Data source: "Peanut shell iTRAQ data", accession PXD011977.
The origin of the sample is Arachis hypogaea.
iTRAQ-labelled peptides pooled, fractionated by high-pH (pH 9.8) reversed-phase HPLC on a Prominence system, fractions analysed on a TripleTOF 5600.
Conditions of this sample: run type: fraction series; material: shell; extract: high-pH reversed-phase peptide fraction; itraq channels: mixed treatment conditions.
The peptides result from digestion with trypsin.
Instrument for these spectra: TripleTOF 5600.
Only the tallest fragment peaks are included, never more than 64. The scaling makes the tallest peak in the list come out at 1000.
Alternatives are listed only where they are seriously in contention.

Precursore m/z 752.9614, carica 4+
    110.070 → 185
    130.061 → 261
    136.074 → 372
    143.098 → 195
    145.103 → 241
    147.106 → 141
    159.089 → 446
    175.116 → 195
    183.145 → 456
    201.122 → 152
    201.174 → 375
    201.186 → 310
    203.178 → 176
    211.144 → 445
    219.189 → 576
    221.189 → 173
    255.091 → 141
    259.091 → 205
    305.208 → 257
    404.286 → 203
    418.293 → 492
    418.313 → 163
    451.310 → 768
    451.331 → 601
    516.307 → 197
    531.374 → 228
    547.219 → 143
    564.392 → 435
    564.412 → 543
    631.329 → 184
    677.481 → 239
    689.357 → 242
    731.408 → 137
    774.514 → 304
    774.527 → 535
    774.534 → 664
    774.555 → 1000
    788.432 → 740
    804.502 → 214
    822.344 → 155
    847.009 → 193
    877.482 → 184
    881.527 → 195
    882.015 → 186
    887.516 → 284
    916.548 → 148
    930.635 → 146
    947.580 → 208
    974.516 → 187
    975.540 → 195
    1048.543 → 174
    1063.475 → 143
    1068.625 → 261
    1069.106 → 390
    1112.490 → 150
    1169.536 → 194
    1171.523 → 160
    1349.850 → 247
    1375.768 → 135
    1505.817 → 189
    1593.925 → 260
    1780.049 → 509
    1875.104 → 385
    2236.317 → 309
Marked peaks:
m/z 451.31: y1
m/z 564.41: y2
m/z 677.48: y3
m/z 774.53: y4
m/z 930.64: y6
m/z 418.29: b1
m/z 531.37: b2
m/z 1349.85: b7
m/z 1593.93: b9
m/z 847.01: b10++
m/z 1780.05: b11
m/z 1068.63: b14++
m/z 881.53: b11-H2O++
m/z 882.02: b11-NH3++
m/z 1875.10: b12-H2O
m/z 159.09: W immonium
Matches:
1) (itraq8)-LLADSIK(itraq8)EDVSIWGVPLLK(itraq8) - 99%
PTMs: an iTRAQ 8-plex tag on the N-terminus, an iTRAQ 8-plex tag on K7 and an iTRAQ 8-plex tag on K19 | Elemental formula: C119[13C]21H234N31[15N]3O37 | Calculated mass: 3007.8090 Da | Mass error: +2.5 ppm | Explained intensity: 30% | Residues whose order the peaks leave open: A3-K7, E8-D9, I12-W13